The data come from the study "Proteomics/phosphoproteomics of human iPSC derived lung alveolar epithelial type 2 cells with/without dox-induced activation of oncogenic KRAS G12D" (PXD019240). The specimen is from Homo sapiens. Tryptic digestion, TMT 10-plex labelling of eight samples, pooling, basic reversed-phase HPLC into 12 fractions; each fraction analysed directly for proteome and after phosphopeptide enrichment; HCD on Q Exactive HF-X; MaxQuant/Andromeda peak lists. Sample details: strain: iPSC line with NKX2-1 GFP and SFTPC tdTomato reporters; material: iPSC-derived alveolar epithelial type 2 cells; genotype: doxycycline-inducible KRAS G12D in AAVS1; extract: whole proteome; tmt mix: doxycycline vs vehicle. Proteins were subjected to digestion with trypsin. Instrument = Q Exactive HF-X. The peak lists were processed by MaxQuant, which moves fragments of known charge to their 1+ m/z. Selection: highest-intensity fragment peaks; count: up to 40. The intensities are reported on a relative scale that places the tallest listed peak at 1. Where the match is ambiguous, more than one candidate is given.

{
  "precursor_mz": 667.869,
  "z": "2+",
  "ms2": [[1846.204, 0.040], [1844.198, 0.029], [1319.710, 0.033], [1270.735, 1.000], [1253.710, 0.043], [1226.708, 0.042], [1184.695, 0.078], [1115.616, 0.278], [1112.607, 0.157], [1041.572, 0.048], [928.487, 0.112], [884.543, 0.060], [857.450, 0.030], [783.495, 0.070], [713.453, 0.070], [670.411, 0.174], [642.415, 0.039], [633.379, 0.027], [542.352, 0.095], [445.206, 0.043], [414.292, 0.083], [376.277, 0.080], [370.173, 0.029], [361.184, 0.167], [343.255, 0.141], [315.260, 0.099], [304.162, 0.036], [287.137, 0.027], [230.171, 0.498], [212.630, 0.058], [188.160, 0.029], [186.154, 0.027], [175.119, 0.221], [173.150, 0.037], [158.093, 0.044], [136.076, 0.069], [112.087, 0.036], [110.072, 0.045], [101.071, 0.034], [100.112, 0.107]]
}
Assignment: (+229.16)-LAQQLTM(+15.99)ER, high, 99%
Monoisotopic mass: 1333.7227 Da
Bond coverage: 8 of 8
Protein's organism: Homo sapiens
Precursor neutral mass: 1333.723 Da
Stretches of unproven order: none
Identified fragments:
101.071,immonium Q
112.087,immonium R-NH3
158.093,y1-NH3
175.119,y1
230.171,tag ion
287.137,y2-NH3
304.162,y2
315.260,a1
343.255,b1
414.292,b2
542.352,b3
642.415,a4
670.411,b4
783.495,b5
857.450,y7-CH4SO
884.543,b6
928.487,y8-CH4SO